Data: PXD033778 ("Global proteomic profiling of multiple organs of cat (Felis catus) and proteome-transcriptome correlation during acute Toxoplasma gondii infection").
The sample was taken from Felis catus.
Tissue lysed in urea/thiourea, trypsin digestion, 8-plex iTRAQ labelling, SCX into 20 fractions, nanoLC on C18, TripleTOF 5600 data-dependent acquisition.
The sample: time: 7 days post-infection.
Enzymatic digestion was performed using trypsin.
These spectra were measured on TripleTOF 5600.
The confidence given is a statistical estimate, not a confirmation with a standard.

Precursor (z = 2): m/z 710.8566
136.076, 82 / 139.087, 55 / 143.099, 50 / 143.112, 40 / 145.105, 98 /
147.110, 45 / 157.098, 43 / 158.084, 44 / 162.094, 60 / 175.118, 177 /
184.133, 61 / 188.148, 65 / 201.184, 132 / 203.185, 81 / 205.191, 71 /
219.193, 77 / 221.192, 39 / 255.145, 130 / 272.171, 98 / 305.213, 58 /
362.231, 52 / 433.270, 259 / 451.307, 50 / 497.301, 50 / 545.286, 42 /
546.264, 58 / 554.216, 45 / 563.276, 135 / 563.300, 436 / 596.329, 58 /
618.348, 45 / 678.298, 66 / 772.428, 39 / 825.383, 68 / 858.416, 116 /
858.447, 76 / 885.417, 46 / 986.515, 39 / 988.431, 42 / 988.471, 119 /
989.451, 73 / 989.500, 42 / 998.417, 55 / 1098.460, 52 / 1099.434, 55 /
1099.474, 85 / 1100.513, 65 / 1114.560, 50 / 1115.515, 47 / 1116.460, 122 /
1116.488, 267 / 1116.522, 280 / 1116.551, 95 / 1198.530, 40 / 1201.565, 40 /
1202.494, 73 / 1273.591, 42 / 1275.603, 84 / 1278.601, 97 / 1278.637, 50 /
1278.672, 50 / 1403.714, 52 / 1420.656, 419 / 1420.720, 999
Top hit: [+304.2054]-QYFDQYPR
Confidence: 0.98
Close rivals: none
Mods: an iTRAQ 8-plex tag on the N-terminus | Molecular formula: C59[13C]7H93N16[15N]O18 | Theoretical neutral mass: 1419.7090 Da | Share of listed intensity explained: 40% | Bonds covered: 5 of 7 | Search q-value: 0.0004 | From protein: Tight junction protein 1 (TJP1, A0ABI7WLL3) | Protein positions: 1416-1423 | Observed mass: 1419.699 Da | Order not shown by the fragments: F3-D4, Q5-Y6
What each peak is: precursor (1420.720) | y4 (563.300) | b1 (433.270) | y1 (175.118) | y2-NH3 (255.145) | y7 (988.471) | b4 (858.416) | y2 (272.171) | imm(Y) (136.076) | y6 (825.383) | b2 (596.329) | cleaved tag (305.213) | y4-NH3 (546.264)